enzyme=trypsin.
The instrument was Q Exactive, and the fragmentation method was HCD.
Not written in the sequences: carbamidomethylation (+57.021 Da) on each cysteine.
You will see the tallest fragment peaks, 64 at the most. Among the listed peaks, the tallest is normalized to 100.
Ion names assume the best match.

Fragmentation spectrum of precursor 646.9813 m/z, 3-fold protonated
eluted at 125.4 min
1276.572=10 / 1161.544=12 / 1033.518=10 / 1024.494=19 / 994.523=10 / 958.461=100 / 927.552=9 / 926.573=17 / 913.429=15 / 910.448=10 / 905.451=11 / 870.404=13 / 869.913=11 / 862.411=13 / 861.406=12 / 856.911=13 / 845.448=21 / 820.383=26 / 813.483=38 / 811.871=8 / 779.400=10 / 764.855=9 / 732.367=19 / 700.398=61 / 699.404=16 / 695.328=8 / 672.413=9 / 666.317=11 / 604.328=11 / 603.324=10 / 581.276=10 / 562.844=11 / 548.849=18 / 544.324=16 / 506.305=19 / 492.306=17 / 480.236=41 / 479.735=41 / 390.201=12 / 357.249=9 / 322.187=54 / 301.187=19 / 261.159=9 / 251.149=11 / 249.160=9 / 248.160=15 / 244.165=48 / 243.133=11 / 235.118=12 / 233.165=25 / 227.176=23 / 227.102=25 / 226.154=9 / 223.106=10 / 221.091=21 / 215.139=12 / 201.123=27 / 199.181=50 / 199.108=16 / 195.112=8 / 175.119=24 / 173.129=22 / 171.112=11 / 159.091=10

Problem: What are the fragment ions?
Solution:
y_2	322.187
b_2	201.123
y_13++	820.383
y_1	175.119
a_2	173.129
y_8	1024.494
y_15++	913.429
y_6++	390.201
y_14-NH3++	861.406
y_9	1161.544
y_14++	869.913
y_5	666.317
y_6	779.400
y_7	910.448
y_9++	581.276
y_10	1276.572
y_11++	695.328
y_13-NH3++	811.871

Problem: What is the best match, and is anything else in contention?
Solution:
1. LSVSYIDHNMLQTDFR, 0.99

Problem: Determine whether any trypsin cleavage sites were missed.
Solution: None were missed.

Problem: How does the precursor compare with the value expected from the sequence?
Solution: The error is -4.4 ppm relative to the theoretical m/z of 646.9841.

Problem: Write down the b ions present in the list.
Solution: b2.